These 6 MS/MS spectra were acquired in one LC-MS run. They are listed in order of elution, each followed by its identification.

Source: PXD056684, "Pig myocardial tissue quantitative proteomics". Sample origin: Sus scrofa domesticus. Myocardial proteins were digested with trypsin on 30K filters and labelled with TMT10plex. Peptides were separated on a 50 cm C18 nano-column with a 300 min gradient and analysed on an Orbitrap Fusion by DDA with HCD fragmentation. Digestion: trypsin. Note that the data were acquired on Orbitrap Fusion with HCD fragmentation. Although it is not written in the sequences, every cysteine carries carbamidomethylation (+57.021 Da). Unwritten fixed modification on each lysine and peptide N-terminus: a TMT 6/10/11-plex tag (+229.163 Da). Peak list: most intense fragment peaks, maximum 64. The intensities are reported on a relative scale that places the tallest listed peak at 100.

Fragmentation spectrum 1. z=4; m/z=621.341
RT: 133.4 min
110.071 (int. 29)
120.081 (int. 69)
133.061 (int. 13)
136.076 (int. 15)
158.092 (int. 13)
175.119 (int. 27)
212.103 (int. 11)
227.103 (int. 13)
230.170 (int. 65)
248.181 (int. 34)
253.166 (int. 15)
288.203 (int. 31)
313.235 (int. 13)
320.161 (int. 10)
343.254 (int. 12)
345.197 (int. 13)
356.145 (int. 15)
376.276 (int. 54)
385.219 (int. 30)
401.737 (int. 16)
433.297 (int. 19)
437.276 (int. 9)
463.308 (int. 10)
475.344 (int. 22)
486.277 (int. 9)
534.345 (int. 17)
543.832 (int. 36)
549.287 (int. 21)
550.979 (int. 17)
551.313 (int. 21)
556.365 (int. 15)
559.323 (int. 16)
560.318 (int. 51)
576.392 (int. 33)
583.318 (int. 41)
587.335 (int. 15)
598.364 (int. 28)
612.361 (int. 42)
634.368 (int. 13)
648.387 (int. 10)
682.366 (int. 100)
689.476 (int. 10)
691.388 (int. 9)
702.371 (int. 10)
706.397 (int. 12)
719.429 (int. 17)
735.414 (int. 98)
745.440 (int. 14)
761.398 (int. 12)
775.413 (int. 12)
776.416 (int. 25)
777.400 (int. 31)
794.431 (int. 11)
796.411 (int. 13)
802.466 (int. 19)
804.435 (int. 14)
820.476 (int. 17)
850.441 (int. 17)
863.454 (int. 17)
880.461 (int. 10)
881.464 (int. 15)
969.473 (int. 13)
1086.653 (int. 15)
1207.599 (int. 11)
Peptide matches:
1) DGFIDKNDLRDTFAALGR [0.90]
Explained peaks:
110.071 (int. 29) (unassigned)
120.081 (int. 69) (imm. F)
133.061 (int. 13) (unassigned)
136.076 (int. 15) (unassigned)
158.092 (int. 13) (y1-NH3)
175.119 (int. 27) (y1)
212.103 (int. 11) (unassigned)
227.103 (int. 13) (unassigned)
230.170 (int. 65) (intact tag)
248.181 (int. 34) (unassigned)
253.166 (int. 15) (unassigned)
288.203 (int. 31) (unassigned)
313.235 (int. 13) (unassigned)
320.161 (int. 10) (internal-TFA)
343.254 (int. 12) (unassigned)
345.197 (int. 13) (b1)
356.145 (int. 15) (unassigned)
376.276 (int. 54) (unassigned)
385.219 (int. 30) (internal-DLR)
401.737 (int. 16) (unassigned)
433.297 (int. 19) (unassigned)
437.276 (int. 9) (unassigned)
463.308 (int. 10) (unassigned)
475.344 (int. 22) (unassigned)
486.277 (int. 9) (unassigned)
534.345 (int. 17) (unassigned)
543.832 (int. 36) (unassigned)
549.287 (int. 21) (b3)
550.979 (int. 17) (unassigned)
551.313 (int. 21) (y10-H2O++)
556.365 (int. 15) (unassigned)
559.323 (int. 16) (b6-NH3++)
560.318 (int. 51) (y10++)
576.392 (int. 33) (unassigned)
583.318 (int. 41) (b11+++)
587.335 (int. 15) (internal-DKN)
598.364 (int. 28) (unassigned)
612.361 (int. 42) (unassigned)
634.368 (int. 13) (y6)
648.387 (int. 10) (unassigned)
682.366 (int. 100) (b8++)
689.476 (int. 10) (unassigned)
691.388 (int. 9) (unassigned)
702.371 (int. 10) (unassigned)
706.397 (int. 12) (unassigned)
719.429 (int. 17) (unassigned)
735.414 (int. 98) (y7)
745.440 (int. 14) (unassigned)
761.398 (int. 12) (unassigned)
775.413 (int. 12) (unassigned)
776.416 (int. 25) (unassigned)
777.400 (int. 31) (b5)
794.431 (int. 11) (unassigned)
796.411 (int. 13) (unassigned)
802.466 (int. 19) (unassigned)
804.435 (int. 14) (unassigned)
820.476 (int. 17) (unassigned)
850.441 (int. 17) (y8)
863.454 (int. 17) (unassigned)
880.461 (int. 10) (unassigned)
881.464 (int. 15) (unassigned)
969.473 (int. 13) (unassigned)
1086.653 (int. 15) (unassigned)
1207.599 (int. 11) (unassigned)
Probable second peptide in the scan: LTFDSSFSPNTGK, charge 3, m/z 620.34; its peaks: 376.28 is y1, 433.30 is y2, 534.35 is y3, 648.39 is y4, 706.40 is b4, 745.44 is y5, 880.46 is b6

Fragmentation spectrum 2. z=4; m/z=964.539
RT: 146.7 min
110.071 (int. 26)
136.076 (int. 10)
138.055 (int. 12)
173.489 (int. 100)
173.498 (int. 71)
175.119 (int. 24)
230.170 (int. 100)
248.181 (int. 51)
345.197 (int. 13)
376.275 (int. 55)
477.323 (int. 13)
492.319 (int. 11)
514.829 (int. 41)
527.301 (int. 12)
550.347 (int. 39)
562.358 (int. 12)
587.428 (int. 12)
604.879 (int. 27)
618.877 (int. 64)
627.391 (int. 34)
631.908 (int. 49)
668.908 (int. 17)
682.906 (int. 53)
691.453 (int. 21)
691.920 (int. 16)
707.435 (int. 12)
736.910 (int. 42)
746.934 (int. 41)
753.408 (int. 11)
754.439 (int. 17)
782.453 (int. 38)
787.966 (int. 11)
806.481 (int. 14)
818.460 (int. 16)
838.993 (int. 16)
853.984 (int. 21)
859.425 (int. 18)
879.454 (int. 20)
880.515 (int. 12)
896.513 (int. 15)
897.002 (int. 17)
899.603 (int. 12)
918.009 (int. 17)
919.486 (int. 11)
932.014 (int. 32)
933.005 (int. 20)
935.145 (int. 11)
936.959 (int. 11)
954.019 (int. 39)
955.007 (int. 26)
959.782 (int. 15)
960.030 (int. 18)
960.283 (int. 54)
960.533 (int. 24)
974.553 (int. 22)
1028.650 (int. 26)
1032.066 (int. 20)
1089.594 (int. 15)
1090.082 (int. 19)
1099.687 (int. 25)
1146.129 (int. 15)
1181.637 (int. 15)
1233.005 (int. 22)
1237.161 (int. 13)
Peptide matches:
1) KALQEAHQQTLDDLQAEEDKVNSLSK [0.90]
Explained peaks:
110.071 (int. 26) (imm. H)
136.076 (int. 10) (unassigned)
138.055 (int. 12) (unassigned)
173.489 (int. 100) (unassigned)
173.498 (int. 71) (unassigned)
175.119 (int. 24) (unassigned)
230.170 (int. 100) (intact tag)
248.181 (int. 51) (unassigned)
345.197 (int. 13) (unassigned)
376.275 (int. 55) (y1)
477.323 (int. 13) (unassigned)
492.319 (int. 11) (unassigned)
514.829 (int. 41) (b5++)
527.301 (int. 12) (unassigned)
550.347 (int. 39) (b6++)
562.358 (int. 12) (unassigned)
587.428 (int. 12) (b1)
604.879 (int. 27) (unassigned)
618.877 (int. 64) (b7++)
627.391 (int. 34) (unassigned)
631.908 (int. 49) (unassigned)
668.908 (int. 17) (unassigned)
682.906 (int. 53) (b8++)
691.453 (int. 21) (unassigned)
691.920 (int. 16) (unassigned)
707.435 (int. 12) (unassigned)
736.910 (int. 42) (unassigned)
746.934 (int. 41) (b9++)
753.408 (int. 11) (unassigned)
754.439 (int. 17) (unassigned)
782.453 (int. 38) (unassigned)
787.966 (int. 11) (unassigned)
806.481 (int. 14) (unassigned)
818.460 (int. 16) (unassigned)
838.993 (int. 16) (unassigned)
853.984 (int. 21) (unassigned)
859.425 (int. 18) (unassigned)
879.454 (int. 20) (unassigned)
880.515 (int. 12) (unassigned)
896.513 (int. 15) (unassigned)
897.002 (int. 17) (unassigned)
899.603 (int. 12) (b4)
918.009 (int. 17) (unassigned)
919.486 (int. 11) (y20+++)
932.014 (int. 32) (unassigned)
933.005 (int. 20) (unassigned)
935.145 (int. 11) (unassigned)
936.959 (int. 11) (unassigned)
954.019 (int. 39) (unassigned)
955.007 (int. 26) (unassigned)
959.782 (int. 15) (unassigned)
960.030 (int. 18) (unassigned)
960.283 (int. 54) (precursor-NH3++++)
960.533 (int. 24) (precursor-NH3++++ M+1)
974.553 (int. 22) (unassigned)
1028.650 (int. 26) (b5)
1032.066 (int. 20) (unassigned)
1089.594 (int. 15) (b15++)
1090.082 (int. 19) (unassigned)
1099.687 (int. 25) (b6)
1146.129 (int. 15) (unassigned)
1181.637 (int. 15) (unassigned)
1233.005 (int. 22) (unassigned)
1237.161 (int. 13) (y18-H2O++)

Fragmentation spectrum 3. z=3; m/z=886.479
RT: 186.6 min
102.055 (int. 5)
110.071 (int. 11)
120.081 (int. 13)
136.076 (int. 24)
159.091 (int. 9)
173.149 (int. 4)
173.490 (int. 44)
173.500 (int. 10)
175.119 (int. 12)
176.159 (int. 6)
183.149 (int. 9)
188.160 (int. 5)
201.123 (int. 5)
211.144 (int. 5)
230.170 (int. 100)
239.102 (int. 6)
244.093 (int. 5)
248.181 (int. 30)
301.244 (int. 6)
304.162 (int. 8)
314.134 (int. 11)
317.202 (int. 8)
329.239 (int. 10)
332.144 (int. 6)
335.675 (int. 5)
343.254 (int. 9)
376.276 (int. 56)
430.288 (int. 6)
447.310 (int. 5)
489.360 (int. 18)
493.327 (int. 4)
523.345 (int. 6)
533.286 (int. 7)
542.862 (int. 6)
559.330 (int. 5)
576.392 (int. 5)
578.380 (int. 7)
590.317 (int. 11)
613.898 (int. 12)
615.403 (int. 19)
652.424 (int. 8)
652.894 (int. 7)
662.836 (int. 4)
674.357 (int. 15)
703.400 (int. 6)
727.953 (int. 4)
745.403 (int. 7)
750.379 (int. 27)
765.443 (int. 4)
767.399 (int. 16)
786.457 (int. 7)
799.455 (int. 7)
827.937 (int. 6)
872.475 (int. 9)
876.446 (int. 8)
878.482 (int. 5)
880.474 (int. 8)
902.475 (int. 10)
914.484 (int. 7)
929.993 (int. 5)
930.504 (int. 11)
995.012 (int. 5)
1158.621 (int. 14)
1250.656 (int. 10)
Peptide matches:
1) SIEDLDENQLKDEFFK [0.99]
Explained peaks:
102.055 (int. 5) (imm. E)
110.071 (int. 11) (unassigned)
120.081 (int. 13) (imm. F)
136.076 (int. 24) (unassigned)
159.091 (int. 9) (unassigned)
173.149 (int. 4) (unassigned)
173.490 (int. 44) (unassigned)
173.500 (int. 10) (unassigned)
175.119 (int. 12) (unassigned)
176.159 (int. 6) (unassigned)
183.149 (int. 9) (unassigned)
188.160 (int. 5) (unassigned)
201.123 (int. 5) (unassigned)
211.144 (int. 5) (unassigned)
230.170 (int. 100) (intact tag)
239.102 (int. 6) (unassigned)
244.093 (int. 5) (unassigned)
248.181 (int. 30) (unassigned)
301.244 (int. 6) (unassigned)
304.162 (int. 8) (unassigned)
314.134 (int. 11) (unassigned)
317.202 (int. 8) (b1)
329.239 (int. 10) (unassigned)
332.144 (int. 6) (unassigned)
335.675 (int. 5) (unassigned)
343.254 (int. 9) (unassigned)
376.276 (int. 56) (y1)
430.288 (int. 6) (b2)
447.310 (int. 5) (unassigned)
489.360 (int. 18) (unassigned)
493.327 (int. 4) (unassigned)
523.345 (int. 6) (y2)
533.286 (int. 7) (unassigned)
542.862 (int. 6) (unassigned)
559.330 (int. 5) (b3)
576.392 (int. 5) (unassigned)
578.380 (int. 7) (unassigned)
590.317 (int. 11) (unassigned)
613.898 (int. 12) (unassigned)
615.403 (int. 19) (unassigned)
652.424 (int. 8) (unassigned)
652.894 (int. 7) (unassigned)
662.836 (int. 4) (unassigned)
674.357 (int. 15) (b4)
703.400 (int. 6) (unassigned)
727.953 (int. 4) (unassigned)
745.403 (int. 7) (unassigned)
750.379 (int. 27) (unassigned)
765.443 (int. 4) (unassigned)
767.399 (int. 16) (unassigned)
786.457 (int. 7) (unassigned)
799.455 (int. 7) (y4)
827.937 (int. 6) (unassigned)
872.475 (int. 9) (b11++)
876.446 (int. 8) (unassigned)
878.482 (int. 5) (y10++)
880.474 (int. 8) (precursor-H2O+++)
902.475 (int. 10) (b6)
914.484 (int. 7) (y5)
929.993 (int. 5) (b12++)
930.504 (int. 11) (unassigned)
995.012 (int. 5) (unassigned)
1158.621 (int. 14) (unassigned)
1250.656 (int. 10) (unassigned)

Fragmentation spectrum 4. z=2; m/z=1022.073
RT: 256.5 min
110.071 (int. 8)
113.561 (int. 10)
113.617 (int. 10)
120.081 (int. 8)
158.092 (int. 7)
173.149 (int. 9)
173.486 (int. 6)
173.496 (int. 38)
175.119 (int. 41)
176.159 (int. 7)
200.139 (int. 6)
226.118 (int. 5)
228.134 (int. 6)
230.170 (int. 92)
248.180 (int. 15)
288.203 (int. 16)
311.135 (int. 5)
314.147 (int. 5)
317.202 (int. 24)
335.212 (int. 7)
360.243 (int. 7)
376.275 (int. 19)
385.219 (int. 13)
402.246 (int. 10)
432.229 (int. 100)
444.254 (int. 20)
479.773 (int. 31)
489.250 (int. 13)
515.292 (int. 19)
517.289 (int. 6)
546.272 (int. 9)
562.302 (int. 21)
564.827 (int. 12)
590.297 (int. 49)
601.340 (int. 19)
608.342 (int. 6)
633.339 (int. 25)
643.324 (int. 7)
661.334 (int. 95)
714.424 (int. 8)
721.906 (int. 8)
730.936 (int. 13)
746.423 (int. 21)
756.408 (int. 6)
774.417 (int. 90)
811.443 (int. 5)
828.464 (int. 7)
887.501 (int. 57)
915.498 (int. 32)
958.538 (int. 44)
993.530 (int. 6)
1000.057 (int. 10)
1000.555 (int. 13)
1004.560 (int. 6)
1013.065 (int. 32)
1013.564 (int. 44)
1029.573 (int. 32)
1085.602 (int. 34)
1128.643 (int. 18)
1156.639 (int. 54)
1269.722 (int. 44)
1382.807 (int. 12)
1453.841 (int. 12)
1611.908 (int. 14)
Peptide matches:
1) SDGTAILAAVSNIAQNIR [0.99]
Explained peaks:
110.071 (int. 8) (unassigned)
113.561 (int. 10) (unassigned)
113.617 (int. 10) (unassigned)
120.081 (int. 8) (unassigned)
158.092 (int. 7) (y1-NH3)
173.149 (int. 9) (unassigned)
173.486 (int. 6) (unassigned)
173.496 (int. 38) (unassigned)
175.119 (int. 41) (y1)
176.159 (int. 7) (unassigned)
200.139 (int. 6) (internal-NI-CO)
226.118 (int. 5) (unassigned)
228.134 (int. 6) (internal-NI)
230.170 (int. 92) (intact tag)
248.180 (int. 15) (unassigned)
288.203 (int. 16) (y2)
311.135 (int. 5) (unassigned)
314.147 (int. 5) (internal-AQN)
317.202 (int. 24) (b1)
335.212 (int. 7) (unassigned)
360.243 (int. 7) (unassigned)
376.275 (int. 19) (unassigned)
385.219 (int. 13) (y3-NH3)
402.246 (int. 10) (y3)
432.229 (int. 100) (b2)
444.254 (int. 20) (unassigned)
479.773 (int. 31) (unassigned)
489.250 (int. 13) (b3)
515.292 (int. 19) (unassigned)
517.289 (int. 6) (unassigned)
546.272 (int. 9) (unassigned)
562.302 (int. 21) (a4)
564.827 (int. 12) (unassigned)
590.297 (int. 49) (b4)
601.340 (int. 19) (y5)
608.342 (int. 6) (unassigned)
633.339 (int. 25) (a5)
643.324 (int. 7) (b5-H2O)
661.334 (int. 95) (b5)
714.424 (int. 8) (y6)
721.906 (int. 8) (unassigned)
730.936 (int. 13) (unassigned)
746.423 (int. 21) (a6)
756.408 (int. 6) (b6-H2O)
774.417 (int. 90) (b6)
811.443 (int. 5) (y7-NH3)
828.464 (int. 7) (y7)
887.501 (int. 57) (b7)
915.498 (int. 32) (y8)
958.538 (int. 44) (b8)
993.530 (int. 6) (unassigned)
1000.057 (int. 10) (unassigned)
1000.555 (int. 13) (unassigned)
1004.560 (int. 6) (unassigned)
1013.065 (int. 32) (precursor-H2O++)
1013.564 (int. 44) (precursor-NH3++)
1029.573 (int. 32) (b9)
1085.602 (int. 34) (y10)
1128.643 (int. 18) (b10)
1156.639 (int. 54) (y11)
1269.722 (int. 44) (y12)
1382.807 (int. 12) (y13)
1453.841 (int. 12) (y14)
1611.908 (int. 14) (y16)

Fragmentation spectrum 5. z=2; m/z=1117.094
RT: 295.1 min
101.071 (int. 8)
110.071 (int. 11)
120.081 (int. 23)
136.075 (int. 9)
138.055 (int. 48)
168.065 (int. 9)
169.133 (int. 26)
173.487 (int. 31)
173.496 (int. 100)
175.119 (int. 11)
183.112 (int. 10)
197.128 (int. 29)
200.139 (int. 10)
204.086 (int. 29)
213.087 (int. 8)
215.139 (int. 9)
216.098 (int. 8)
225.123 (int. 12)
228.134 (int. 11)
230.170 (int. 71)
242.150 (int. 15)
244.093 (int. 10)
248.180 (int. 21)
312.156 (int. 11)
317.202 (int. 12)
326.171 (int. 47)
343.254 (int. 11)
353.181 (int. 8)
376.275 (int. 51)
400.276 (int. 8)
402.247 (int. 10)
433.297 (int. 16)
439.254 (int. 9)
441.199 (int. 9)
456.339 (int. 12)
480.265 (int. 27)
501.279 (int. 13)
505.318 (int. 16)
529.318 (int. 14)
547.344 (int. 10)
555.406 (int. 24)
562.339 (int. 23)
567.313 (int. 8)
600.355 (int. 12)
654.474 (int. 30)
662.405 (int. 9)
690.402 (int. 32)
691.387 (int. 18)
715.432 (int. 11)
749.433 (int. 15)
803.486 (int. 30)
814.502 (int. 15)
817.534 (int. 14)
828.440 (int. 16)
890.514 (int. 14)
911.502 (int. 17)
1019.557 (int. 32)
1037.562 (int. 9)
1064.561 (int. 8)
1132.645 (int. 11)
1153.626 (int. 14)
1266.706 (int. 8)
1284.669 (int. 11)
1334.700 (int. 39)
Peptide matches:
1) SYPLLSELSDPVELQVAGS [0.90]
Explained peaks:
101.071 (int. 8) (imm. Q)
110.071 (int. 11) (unassigned)
120.081 (int. 23) (unassigned)
136.075 (int. 9) (imm. Y)
138.055 (int. 48) (unassigned)
168.065 (int. 9) (unassigned)
169.133 (int. 26) (unassigned)
173.487 (int. 31) (unassigned)
173.496 (int. 100) (unassigned)
175.119 (int. 11) (unassigned)
183.112 (int. 10) (unassigned)
197.128 (int. 29) (unassigned)
200.139 (int. 10) (unassigned)
204.086 (int. 29) (unassigned)
213.087 (int. 8) (unassigned)
215.139 (int. 9) (unassigned)
216.098 (int. 8) (y3-H2O)
225.123 (int. 12) (unassigned)
228.134 (int. 11) (unassigned)
230.170 (int. 71) (intact tag)
242.150 (int. 15) (unassigned)
244.093 (int. 10) (unassigned)
248.180 (int. 21) (unassigned)
312.156 (int. 11) (unassigned)
317.202 (int. 12) (b1)
326.171 (int. 47) (unassigned)
343.254 (int. 11) (unassigned)
353.181 (int. 8) (unassigned)
376.275 (int. 51) (unassigned)
400.276 (int. 8) (unassigned)
402.247 (int. 10) (unassigned)
433.297 (int. 16) (unassigned)
439.254 (int. 9) (unassigned)
441.199 (int. 9) (unassigned)
456.339 (int. 12) (unassigned)
480.265 (int. 27) (b2)
501.279 (int. 13) (unassigned)
505.318 (int. 16) (unassigned)
529.318 (int. 14) (unassigned)
547.344 (int. 10) (unassigned)
555.406 (int. 24) (unassigned)
562.339 (int. 23) (unassigned)
567.313 (int. 8) (unassigned)
600.355 (int. 12) (unassigned)
654.474 (int. 30) (unassigned)
662.405 (int. 9) (a4)
690.402 (int. 32) (b4)
691.387 (int. 18) (unassigned)
715.432 (int. 11) (unassigned)
749.433 (int. 15) (unassigned)
803.486 (int. 30) (b5)
814.502 (int. 15) (unassigned)
817.534 (int. 14) (unassigned)
828.440 (int. 16) (unassigned)
890.514 (int. 14) (b6)
911.502 (int. 17) (unassigned)
1019.557 (int. 32) (b7)
1037.562 (int. 9) (unassigned)
1064.561 (int. 8) (unassigned)
1132.645 (int. 11) (b8)
1153.626 (int. 14) (unassigned)
1266.706 (int. 8) (unassigned)
1284.669 (int. 11) (unassigned)
1334.700 (int. 39) (b10)

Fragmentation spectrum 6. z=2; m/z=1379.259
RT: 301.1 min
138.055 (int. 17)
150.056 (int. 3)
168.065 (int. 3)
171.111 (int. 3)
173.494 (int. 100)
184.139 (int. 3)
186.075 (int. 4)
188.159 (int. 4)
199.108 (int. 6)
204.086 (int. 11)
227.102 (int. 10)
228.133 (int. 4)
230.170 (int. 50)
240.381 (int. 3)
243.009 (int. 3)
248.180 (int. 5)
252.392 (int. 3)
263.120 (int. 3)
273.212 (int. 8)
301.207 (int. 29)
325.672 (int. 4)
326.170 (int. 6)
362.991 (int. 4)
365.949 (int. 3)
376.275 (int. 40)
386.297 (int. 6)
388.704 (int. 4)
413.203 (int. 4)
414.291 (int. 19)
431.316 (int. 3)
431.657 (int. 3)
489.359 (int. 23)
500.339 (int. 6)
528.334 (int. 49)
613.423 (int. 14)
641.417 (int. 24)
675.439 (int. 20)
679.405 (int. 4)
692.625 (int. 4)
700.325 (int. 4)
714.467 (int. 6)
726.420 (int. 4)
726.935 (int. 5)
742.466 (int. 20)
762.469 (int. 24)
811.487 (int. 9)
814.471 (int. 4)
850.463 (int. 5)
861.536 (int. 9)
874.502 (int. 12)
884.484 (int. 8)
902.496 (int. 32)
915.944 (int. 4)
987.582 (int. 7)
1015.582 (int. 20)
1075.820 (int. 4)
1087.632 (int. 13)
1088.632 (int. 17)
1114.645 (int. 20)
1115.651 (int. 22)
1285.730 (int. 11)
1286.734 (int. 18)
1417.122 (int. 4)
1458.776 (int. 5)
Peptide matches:
1) ALNLTCIVWGDPTPEVSWLK [0.99]
Explained peaks:
138.055 (int. 17) (unassigned)
150.056 (int. 3) (unassigned)
168.065 (int. 3) (unassigned)
171.111 (int. 3) (internal-PT-CO)
173.494 (int. 100) (unassigned)
184.139 (int. 3) (unassigned)
186.075 (int. 4) (unassigned)
188.159 (int. 4) (unassigned)
199.108 (int. 6) (internal-PT)
204.086 (int. 11) (unassigned)
227.102 (int. 10) (internal-PE)
228.133 (int. 4) (internal-LN)
230.170 (int. 50) (intact tag)
240.381 (int. 3) (unassigned)
243.009 (int. 3) (unassigned)
248.180 (int. 5) (unassigned)
252.392 (int. 3) (unassigned)
263.120 (int. 3) (unassigned)
273.212 (int. 8) (a1)
301.207 (int. 29) (b1)
325.672 (int. 4) (unassigned)
326.170 (int. 6) (internal-PEV)
362.991 (int. 4) (unassigned)
365.949 (int. 3) (unassigned)
376.275 (int. 40) (y1)
386.297 (int. 6) (a2)
388.704 (int. 4) (unassigned)
413.203 (int. 4) (internal-PEVS)
414.291 (int. 19) (b2)
431.316 (int. 3) (unassigned)
431.657 (int. 3) (unassigned)
489.359 (int. 23) (y2)
500.339 (int. 6) (a3)
528.334 (int. 49) (b3)
613.423 (int. 14) (a4)
641.417 (int. 24) (b4)
675.439 (int. 20) (y3)
679.405 (int. 4) (unassigned)
692.625 (int. 4) (unassigned)
700.325 (int. 4) (unassigned)
714.467 (int. 6) (a5)
726.420 (int. 4) (unassigned)
726.935 (int. 5) (unassigned)
742.466 (int. 20) (b5)
762.469 (int. 24) (y4)
811.487 (int. 9) (unassigned)
814.471 (int. 4) (unassigned)
850.463 (int. 5) (unassigned)
861.536 (int. 9) (y5)
874.502 (int. 12) (a6)
884.484 (int. 8) (b6-H2O)
902.496 (int. 32) (b6)
915.944 (int. 4) (unassigned)
987.582 (int. 7) (a7)
1015.582 (int. 20) (b7)
1075.820 (int. 4) (unassigned)
1087.632 (int. 13) (y7)
1088.632 (int. 17) (y7 M+1)
1114.645 (int. 20) (b8)
1115.651 (int. 22) (b8 M+1)
1285.730 (int. 11) (y9)
1286.734 (int. 18) (unassigned)
1417.122 (int. 4) (unassigned)
1458.776 (int. 5) (unassigned)